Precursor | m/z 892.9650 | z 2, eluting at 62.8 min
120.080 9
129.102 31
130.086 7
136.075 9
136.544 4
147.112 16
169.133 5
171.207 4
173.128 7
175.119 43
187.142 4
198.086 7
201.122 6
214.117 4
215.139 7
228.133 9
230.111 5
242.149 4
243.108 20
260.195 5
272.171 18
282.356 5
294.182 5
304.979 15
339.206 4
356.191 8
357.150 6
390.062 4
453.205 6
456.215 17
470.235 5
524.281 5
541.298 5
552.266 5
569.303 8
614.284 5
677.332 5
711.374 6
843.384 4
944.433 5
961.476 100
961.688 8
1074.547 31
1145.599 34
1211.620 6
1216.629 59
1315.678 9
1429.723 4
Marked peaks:
175.119 → y1
961.476 → y9
1074.547 → y10
1145.599 → y11
1216.629 → y12
1315.678 → y13
1429.723 → y14
228.133 → b2
356.191 → b3
470.235 → b4
569.303 → b5
711.374 → b7
944.433 → y9-NH3
453.205 → b4-NH3
552.266 → b5-NH3
214.117 → NV internal
242.149 → VAA internal
243.108 → NQ internal
357.150 → NQN internal
456.215 → NQNV internal
541.298 → PVASSV internal
What it could be:
1. INQNVAALPVASSVMDR 0.99
PTMs: none; Elemental formula: C75H129N23O25S; Calculated mass: 1783.9251 Da; Precursor mass error: -5.4 ppm; Species: Mus musculus; Residues whose order the peaks leave open: I1-N2, P9-D16

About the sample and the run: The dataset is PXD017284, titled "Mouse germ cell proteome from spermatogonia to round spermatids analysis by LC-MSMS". Sample: Mus musculus. Recorded for this sample: material: male germ cells; fraction: fraction 4. The enzyme used for digestion was trypsin. Instrument: Q Exactive HF, HCD.